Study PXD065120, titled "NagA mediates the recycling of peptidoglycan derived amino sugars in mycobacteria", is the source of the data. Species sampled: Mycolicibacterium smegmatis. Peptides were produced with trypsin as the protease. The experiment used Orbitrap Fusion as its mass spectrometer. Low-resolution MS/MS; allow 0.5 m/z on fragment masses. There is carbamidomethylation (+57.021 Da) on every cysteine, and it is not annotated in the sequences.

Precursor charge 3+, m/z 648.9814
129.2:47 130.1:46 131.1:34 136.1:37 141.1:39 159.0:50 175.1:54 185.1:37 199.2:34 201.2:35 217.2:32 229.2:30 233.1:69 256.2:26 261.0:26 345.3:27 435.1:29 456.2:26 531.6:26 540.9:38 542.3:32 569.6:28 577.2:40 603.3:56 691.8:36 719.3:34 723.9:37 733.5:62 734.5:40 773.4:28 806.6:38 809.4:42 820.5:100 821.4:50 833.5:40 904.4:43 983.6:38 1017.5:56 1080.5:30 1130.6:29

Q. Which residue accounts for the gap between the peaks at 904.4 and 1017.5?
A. They sit 113.1 apart, and that matches leucine or isoleucine (L/I) (residue mass 113.1).

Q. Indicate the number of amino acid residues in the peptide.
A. The peptide has 17 residues.

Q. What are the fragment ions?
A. 175.1 y1; 603.3 y4; 833.5 y6; 904.4 y7; 1017.5 y8; 1130.6 y9; 159.0 b2; 345.3 b4; 141.1 b2-H2O; 256.2 b3-H2O; 456.2 b5-H2O; 136.1 immonium Y

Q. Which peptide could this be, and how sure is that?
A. GTDAEDLLLLADDYQHR (almost certain)